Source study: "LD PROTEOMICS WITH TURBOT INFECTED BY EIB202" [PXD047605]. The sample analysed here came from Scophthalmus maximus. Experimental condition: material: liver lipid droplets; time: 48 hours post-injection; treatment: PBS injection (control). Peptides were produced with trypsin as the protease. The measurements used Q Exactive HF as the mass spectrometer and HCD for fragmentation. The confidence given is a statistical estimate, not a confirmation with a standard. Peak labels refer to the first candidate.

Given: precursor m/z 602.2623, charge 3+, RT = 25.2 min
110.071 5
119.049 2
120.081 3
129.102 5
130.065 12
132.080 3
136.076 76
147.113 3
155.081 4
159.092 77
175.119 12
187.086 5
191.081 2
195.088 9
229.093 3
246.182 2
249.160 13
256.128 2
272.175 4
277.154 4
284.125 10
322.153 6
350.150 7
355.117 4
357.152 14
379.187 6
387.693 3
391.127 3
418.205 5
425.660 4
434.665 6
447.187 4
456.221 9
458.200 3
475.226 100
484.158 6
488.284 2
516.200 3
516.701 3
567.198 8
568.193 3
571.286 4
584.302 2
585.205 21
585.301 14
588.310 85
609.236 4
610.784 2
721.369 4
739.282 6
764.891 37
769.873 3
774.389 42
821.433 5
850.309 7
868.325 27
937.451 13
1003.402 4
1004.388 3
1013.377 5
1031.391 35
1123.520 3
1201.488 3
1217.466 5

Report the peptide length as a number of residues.
The peptide has 15 residues.

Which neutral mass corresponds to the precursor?
Subtract 1.00728 from the m/z and multiply the result by 3: 1803.765 Da.

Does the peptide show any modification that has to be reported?
Yes, the peptide bears carbamidomethylation on C3.

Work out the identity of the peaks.
110.071 [H immonium] | 136.076 [Y immonium] | 155.081 [internal PG] | 159.092 [W immonium] | 175.119 [y1] | 195.088 [b2] | 256.128 [internal TPG] | 284.125 [internal PGE] | 322.153 [internal YW-CO] | 350.150 [internal YW] | 355.117 [b3] | 379.187 [y6-NH3^2+] | 387.693 [y6^2+] | 391.127 [internal C[Carbamidomethyl]ET] | 418.205 [y3] | 425.660 [b8-H2O^2+] | 434.665 [b8^2+] | 447.187 [internal PGEY] | 458.200 [y4-NH3] | 475.226 [y4] | 484.158 [b4] | 516.200 [b9^2+] | 516.701 [b9^2+ 13C] | 567.198 [b5-H2O] | 571.286 [y5-NH3] | 585.205 [b5] | 588.310 [y5] | 609.236 [b10^2+] | 610.784 [y10^2+] | 739.282 [b7] | 774.389 [y6] | 850.309 [b8-H2O] | 868.325 [b8] | 937.451 [y7] | 1013.377 [b9-H2O] | 1031.391 [b9] | 1123.520 [y9] | 1217.466 [b10]

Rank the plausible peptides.
GHC[Carbamidomethyl]ETPGEYWLGNER
P(correct): 99%